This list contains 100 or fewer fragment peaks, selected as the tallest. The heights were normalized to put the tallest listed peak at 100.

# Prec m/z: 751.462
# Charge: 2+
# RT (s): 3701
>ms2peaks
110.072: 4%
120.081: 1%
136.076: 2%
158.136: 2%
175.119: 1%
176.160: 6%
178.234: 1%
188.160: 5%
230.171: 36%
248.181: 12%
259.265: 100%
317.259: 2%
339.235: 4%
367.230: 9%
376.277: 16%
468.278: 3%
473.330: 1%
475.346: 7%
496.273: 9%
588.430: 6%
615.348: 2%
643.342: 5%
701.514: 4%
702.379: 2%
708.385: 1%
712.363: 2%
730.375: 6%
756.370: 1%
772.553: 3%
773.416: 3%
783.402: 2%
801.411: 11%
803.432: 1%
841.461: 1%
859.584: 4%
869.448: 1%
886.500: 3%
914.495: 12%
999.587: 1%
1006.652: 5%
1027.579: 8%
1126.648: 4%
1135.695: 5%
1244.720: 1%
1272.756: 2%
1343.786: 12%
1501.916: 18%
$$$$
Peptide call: [TMT6plex]-HEFSALLVK[TMT6plex]
Probability: 99%
Alternative assignments: none
Modifications: a TMT 6/10/11-plex tag on the N-terminus and a TMT 6/10/11-plex tag on K9
Molecular formula: C65[13C]8H118N14[15N]2O17
Calculated monoisotopic mass: 1500.9070 Da
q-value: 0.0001
Organism: Bacillus subtilis
Neutral mass: 1500.909 Da
Order taken from the database: none
Interpreted peaks: 230.171: cleaved tag, 1501.916: p, 376.277: y(1), 914.495: b(6), 801.411: b(5), 496.273: b(2), 367.230: b(1), 1027.579: b(7), 475.346: y(2), 730.375: b(4), 588.430: y(3), 643.342: b(3), 1006.652: y(7), 1135.695: y(8), 339.235: a(1), 859.584: y(6), 110.072: immonium H, 701.514: y(4), 1126.648: b(8), 886.500: a(6), 773.416: a(5), 772.553: y(5), 468.278: a(2), 783.402: b(5)-H2O, 615.348: a(3), 702.379: a(4), 712.363: b(4)-H2O, 999.587: a(7), 120.081: immonium F

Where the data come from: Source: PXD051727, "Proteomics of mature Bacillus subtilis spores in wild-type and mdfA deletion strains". Species of origin: Bacillus subtilis PY79. The sample: strain: PY79; material: mature spores; extract: high pH reversed-phase peptide fraction; fraction: 6. Protease for the digest: trypsin. What were the spectra measured on? Orbitrap Fusion.